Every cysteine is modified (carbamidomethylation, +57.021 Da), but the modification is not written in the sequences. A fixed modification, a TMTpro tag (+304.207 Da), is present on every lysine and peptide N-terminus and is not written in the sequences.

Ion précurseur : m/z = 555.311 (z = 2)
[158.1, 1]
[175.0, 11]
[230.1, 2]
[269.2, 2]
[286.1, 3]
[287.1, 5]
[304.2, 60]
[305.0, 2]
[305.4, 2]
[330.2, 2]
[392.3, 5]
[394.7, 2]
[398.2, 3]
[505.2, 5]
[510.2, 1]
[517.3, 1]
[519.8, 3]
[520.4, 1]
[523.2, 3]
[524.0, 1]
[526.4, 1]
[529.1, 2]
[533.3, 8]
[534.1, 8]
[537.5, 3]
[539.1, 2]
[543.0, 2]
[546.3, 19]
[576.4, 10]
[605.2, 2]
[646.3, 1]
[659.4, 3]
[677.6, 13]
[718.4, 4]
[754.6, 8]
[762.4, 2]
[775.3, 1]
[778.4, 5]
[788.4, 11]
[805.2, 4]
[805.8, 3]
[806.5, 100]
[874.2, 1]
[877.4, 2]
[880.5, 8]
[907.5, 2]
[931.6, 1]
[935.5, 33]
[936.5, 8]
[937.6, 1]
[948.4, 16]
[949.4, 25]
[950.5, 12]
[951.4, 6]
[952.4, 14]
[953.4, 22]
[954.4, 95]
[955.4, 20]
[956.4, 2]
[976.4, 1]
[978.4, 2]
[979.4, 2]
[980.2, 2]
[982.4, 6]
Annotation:
ion	m/z
y1	175.0
y2	304.2
y4	534.1
y5	605.2
y6	718.4
b1	392.3
b2	505.2
b3	576.4
b4	677.6
b5	806.5
b6	935.5
y2-H2O	286.1
y2-NH3	287.1
b4-H2O	659.4
b5-H2O	788.4
a5	778.4
p-H2O(2+)	546.3
b6 isotope	936.5
Ranked matches:
- SLATEER (99%)
Mods: only the fixed ones
Chemical formula: C40[13C]7H81N11[15N]2O17
Calculated monoisotopic mass: 1108.6049 Da
Share of listed intensity explained: 50%
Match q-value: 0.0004
Neutral mass: 1108.607 Da

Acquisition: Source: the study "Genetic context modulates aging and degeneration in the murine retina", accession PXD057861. Species of origin: Mus musculus. Experimental condition: material: retina; mixed conditions: nine mouse strains at 4, 12 and 18 months, both sexes, plus pooled carrier channel. The digestion used trypsin. MS/MS on Orbitrap Eclipse, fragmentation by CID. Fragment tolerance: 0.5 m/z.